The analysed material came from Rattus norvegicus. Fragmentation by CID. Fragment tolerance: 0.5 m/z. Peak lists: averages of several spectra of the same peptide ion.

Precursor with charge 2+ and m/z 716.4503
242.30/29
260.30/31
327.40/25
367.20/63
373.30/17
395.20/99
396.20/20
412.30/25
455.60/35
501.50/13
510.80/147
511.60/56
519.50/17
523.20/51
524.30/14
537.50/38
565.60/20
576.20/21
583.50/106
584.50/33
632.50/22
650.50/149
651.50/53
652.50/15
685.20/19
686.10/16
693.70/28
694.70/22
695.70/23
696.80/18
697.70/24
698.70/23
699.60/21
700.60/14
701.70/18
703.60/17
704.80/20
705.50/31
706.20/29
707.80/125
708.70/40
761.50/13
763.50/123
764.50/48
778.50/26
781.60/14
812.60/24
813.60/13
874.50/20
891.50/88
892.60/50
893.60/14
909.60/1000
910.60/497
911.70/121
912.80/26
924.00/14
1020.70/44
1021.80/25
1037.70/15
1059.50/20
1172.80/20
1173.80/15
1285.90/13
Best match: Q[-17.0265]GLLQPTKPIILK
Estimated confidence: very high, 99%
Modifications: cyclisation to pyroglutamate on Q1
Monoisotopic mass: 1430.8861 Da
Bonds covered: 7 of 12
Source protein: Cytochrome P450 3A1 (Cyp3a1, P04800)
Species: Rattus norvegicus
What each peak is: 242.30 y2-H2O, 260.30 y2, 367.20 a4, 373.30 y3, 395.20 b4, 396.20 b4 iso1, 510.80 y9-H2O++ or y9-NH3++, 523.20 b5, 524.30 b5 iso1, 583.50 y5, 584.50 y5 iso1, 632.50 y11++, 812.60 y7, 813.60 y7 iso1, 891.50 y8-H2O, 909.60 y8, 910.60 y8 iso1, 1020.70 y9-NH3, 1021.80 y9-NH3 iso1, 1059.50 b10, 1172.80 b11, 1173.80 b11 iso1